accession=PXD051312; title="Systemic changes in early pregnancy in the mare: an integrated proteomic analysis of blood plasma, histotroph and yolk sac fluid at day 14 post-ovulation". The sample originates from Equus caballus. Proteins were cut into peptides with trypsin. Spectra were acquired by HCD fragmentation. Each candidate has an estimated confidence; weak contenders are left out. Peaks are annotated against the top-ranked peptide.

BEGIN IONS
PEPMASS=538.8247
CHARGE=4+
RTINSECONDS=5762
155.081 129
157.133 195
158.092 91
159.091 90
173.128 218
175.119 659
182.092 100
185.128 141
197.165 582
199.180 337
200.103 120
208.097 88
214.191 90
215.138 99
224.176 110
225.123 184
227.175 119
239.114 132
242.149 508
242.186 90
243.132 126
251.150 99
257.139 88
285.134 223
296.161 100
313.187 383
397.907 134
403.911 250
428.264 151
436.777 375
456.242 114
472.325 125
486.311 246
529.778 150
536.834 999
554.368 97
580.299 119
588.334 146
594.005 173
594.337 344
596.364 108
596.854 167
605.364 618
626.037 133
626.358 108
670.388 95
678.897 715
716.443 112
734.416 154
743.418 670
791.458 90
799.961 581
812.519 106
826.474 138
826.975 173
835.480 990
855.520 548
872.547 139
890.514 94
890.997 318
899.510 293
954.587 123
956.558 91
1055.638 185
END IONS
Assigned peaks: {"y1+": 175.119, "y4+": 472.325, "y7+": 872.547, "y7++": 436.777, "y8++": 486.311, "y9++": 536.834, "y10++": 605.364, "y10+++": 403.911, "y11++": 678.897, "y12++": 743.418, "y13++": 799.961, "y14++": 835.480, "y15++": 899.510, "b2+": 242.186, "b5+": 554.368, "y1-NH3+": 158.092, "y7-NH3+": 855.520, "y7-NH3++": 428.264, "y8-NH3+": 954.587, "y9-NH3+": 1055.638, "y10-H2O++": 596.364, "y10-NH3++": 596.854, "y11-NH3++": 670.388, "y12-H2O++": 734.416, "y14-H2O++": 826.474, "y14-NH3++": 826.975, "y15-NH3++": 890.997, "b2-H2O+": 224.176, "a2+": 214.191, "int(AL-CO)": 157.133, "int(AL)": 185.128, "int(IL-CO)": 199.180, "int(QA)": 200.103, "int(LE-CO)": 215.138, "int(LE-H2O)": 225.123, "int(IL)": 227.175, "int(HT)": 239.114, "int(LQ)": 242.149, "int(LE)": 243.132, "int(FH-CO)": 257.139, "int(FH)": 285.134, "int(LQA)": 313.187}
Top candidate: KILQALEFHTVPFRLLAR
Confidence: firm
Other candidates: none found
Monoisotopic mass: 2151.2681 Da
Precursor mass error: +0.8 ppm
Explained intensity: 78%
Bonds covered: 12 of 17
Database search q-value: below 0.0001
From protein: Galectin-3-binding protein (LGALS3BP, A0A3Q2I8H8)
Protein positions: 376-393
Observed mass: 2151.270 Da